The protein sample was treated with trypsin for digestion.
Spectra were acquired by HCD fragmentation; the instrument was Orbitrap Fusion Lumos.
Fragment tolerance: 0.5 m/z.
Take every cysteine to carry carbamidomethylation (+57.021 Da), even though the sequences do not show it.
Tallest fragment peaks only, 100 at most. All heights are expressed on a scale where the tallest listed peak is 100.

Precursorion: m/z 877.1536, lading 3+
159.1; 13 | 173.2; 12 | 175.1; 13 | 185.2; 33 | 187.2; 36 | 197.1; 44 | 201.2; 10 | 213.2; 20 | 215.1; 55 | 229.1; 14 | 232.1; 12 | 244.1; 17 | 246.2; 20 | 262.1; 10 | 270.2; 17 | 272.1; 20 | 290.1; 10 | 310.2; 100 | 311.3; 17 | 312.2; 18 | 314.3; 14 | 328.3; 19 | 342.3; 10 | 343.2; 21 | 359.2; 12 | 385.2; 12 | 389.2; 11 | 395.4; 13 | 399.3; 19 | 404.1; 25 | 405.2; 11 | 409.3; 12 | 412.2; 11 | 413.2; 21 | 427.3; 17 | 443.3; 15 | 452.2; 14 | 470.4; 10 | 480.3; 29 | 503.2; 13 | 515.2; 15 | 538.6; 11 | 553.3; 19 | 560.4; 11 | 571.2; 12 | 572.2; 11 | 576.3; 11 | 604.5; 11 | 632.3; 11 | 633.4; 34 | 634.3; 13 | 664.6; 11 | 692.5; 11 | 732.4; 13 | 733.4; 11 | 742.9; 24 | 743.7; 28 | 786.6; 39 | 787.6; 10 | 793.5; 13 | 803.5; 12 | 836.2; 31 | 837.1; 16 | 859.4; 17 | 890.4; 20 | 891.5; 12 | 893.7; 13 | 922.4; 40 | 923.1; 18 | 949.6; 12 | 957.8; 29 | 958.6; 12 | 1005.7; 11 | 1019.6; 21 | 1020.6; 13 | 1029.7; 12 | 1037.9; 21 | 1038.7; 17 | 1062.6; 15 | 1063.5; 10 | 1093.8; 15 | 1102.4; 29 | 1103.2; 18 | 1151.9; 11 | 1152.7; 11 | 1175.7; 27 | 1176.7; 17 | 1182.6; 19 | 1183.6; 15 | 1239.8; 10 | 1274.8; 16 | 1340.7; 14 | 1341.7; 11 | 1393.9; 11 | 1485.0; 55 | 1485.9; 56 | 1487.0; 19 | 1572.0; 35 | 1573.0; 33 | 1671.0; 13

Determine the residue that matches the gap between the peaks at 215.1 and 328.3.
A residue mass of 113.1, that of leucine or isoleucine (L/I), matches the observed gap of 113.2.

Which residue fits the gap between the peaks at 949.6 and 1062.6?
For a gap of 113.0, the match is leucine or isoleucine (L/I), with residue mass 113.1.

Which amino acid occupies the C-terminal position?
K, lysine.

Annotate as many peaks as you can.
246.2 [y2]; 409.3 [y3]; 480.3 [y4]; 793.5 [y7]; 949.6 [y8]; 1062.6 [y9]; 1175.7 [y10]; 1274.8 [y11]; 1485.0 [y13]; 742.9 [y13(2+)]; 1572.0 [y14]; 786.6 [y14(2+)]; 1671.0 [y15]; 836.2 [y15(2+)]; 893.7 [y16(2+)]; 922.4 [y17(2+)]; 957.8 [y18(2+)]; 1037.9 [y19(2+)]; 1151.9 [y21(2+)]; 215.1 [b2]; 328.3 [b3]; 427.3 [b4]; 197.1 [b2-18]; 310.2 [b3-18]; 187.2 [a2]; 399.3 [a4]; 1102.4 [y20(2+) or b21-18(2+)]; 1063.5 [y9 iso1]; 1176.7 [y10 iso1]; 1485.9 [y13 iso1]; 1573.0 [y14 iso1]

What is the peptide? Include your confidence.
ITLVECAGDVSPIVILRPTDAYVK
Assignment confidence: 99%
Other contenders: nothing close

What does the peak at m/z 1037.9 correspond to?
The ion observed at m/z 1037.9 is y19(2+). It represents the last 19 residues (CAGDVSPIVILRPTDAYVK), charge 2+.

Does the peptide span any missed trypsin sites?
None.

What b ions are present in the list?
b2, b3 and b4.

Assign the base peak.
m/z: 310.2 | Ion: b3-18 | Description: the first 3 residues (ITL), charge 1+ after loss of water